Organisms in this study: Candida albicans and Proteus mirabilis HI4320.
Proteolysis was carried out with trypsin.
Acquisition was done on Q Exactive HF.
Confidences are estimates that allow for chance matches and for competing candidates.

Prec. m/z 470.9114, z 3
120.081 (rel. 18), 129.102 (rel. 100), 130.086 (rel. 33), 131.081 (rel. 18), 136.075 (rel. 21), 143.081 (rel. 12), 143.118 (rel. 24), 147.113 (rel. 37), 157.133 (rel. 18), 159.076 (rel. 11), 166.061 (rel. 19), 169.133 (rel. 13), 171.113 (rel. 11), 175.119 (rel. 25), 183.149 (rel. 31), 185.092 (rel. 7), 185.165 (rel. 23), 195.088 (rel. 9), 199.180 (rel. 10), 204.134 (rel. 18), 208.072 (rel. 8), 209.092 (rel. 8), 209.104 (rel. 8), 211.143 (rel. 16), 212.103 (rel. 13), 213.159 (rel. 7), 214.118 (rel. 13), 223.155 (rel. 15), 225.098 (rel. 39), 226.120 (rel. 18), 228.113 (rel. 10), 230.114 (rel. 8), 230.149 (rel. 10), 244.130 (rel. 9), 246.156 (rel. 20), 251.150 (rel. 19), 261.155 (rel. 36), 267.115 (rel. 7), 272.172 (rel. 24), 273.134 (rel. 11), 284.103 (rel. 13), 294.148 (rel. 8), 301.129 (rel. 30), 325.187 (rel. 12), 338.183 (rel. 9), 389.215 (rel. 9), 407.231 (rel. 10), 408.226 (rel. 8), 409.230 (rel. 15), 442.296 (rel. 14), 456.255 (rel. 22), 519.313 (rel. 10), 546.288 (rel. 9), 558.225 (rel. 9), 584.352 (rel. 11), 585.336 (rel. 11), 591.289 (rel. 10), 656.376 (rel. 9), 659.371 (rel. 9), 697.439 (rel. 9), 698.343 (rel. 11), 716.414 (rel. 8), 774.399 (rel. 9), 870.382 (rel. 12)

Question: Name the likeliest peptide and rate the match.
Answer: YHQEPVHILM[+15.9949]K - 0.99

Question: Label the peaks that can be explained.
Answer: 129.10 [y1-H2O] | 130.09 [y1-NH3] | 136.08 [imm. Y] | 147.11 [y1] | 230.15 [y2-CH4SO] | 273.13 [a2] | 294.15 [y2] | 301.13 [b2] | 407.23 [y3] | 558.23 [b4]